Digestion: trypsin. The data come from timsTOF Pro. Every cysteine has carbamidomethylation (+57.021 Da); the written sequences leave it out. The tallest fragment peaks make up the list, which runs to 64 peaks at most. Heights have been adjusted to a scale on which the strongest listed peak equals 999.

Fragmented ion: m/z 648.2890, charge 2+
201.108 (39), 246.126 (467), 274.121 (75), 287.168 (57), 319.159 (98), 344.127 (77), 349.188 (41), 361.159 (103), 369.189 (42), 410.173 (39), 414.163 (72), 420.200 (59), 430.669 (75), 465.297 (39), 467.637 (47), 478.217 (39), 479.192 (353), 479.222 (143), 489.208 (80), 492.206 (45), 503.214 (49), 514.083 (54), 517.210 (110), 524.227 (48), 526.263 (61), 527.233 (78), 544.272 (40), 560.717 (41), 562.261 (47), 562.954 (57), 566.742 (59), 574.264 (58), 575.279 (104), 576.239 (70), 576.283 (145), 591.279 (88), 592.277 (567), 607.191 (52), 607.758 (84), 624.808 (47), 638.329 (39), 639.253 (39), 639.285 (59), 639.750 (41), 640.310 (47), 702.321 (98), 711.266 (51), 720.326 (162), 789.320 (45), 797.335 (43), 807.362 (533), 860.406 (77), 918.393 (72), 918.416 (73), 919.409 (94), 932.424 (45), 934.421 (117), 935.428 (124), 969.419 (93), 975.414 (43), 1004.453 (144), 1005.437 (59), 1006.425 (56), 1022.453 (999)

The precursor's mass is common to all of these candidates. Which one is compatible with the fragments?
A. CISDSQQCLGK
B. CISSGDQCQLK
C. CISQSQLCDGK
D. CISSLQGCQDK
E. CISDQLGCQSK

Candidate C. Match counts for b and y ions: 4 for A, 4 for B, 11 for C, 4 for D and 4 for E.

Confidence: confident
Fragment matches:
m/z 1022.453: y9
m/z 592.277: y5
m/z 807.362: y7
m/z 246.126: a2
m/z 479.192: y4
m/z 720.326: y6
m/z 1004.453: y9-H2O
m/z 935.428: y8
m/z 361.159: b3
m/z 319.159: y3
m/z 702.321: y6-H2O
m/z 489.208: b4
m/z 274.121: b2
m/z 918.393: y8-NH3
m/z 576.239: b5
m/z 639.285: prec-H2O^2
m/z 1005.437: y9-NH3
m/z 574.264: y5-H2O
m/z 503.214: y9-NH3^2